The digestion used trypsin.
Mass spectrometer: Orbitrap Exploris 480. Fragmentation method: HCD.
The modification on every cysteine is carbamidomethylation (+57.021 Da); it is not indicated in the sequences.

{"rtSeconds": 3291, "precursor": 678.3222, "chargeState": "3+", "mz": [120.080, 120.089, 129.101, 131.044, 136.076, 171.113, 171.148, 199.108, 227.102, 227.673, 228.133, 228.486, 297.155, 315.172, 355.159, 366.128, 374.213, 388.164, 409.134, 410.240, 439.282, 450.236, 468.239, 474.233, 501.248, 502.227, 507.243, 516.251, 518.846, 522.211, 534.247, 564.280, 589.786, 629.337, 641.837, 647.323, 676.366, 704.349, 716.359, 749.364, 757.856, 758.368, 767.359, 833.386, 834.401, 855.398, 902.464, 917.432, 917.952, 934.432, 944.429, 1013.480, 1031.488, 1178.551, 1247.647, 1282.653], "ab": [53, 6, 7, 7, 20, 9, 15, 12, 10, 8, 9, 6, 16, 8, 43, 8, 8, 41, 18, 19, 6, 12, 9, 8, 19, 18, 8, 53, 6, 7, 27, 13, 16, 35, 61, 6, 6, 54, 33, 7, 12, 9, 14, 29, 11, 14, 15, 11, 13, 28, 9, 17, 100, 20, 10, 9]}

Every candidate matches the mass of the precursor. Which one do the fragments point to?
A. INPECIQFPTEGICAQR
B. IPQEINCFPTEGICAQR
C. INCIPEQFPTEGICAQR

Answer: C (INCIPEQFPTEGICAQR).

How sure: high, 99%
Interpreted peaks:
- 374.213: y3+
- 534.247: y4+
- 647.323: y5+
- 704.349: y6+
- 833.386: y7+
- 934.432: y8+
- 1031.488: y9+
- 516.251: y9++
- 1178.551: y10+
- 589.786: y10++
- 228.133: b2+
- 388.164: b3+
- 501.248: b4+
- 855.398: b7+
- 1013.480: y9-H2O+
- 507.243: y9-H2O++
- 757.856: y13-H2O++
- 171.113: internal GI
- 199.108: internal PT
- 227.102: internal PE
- 355.159: internal PEQ
- 474.233: internal QFPT
- 502.227: internal PEQF
- 120.080: F immonium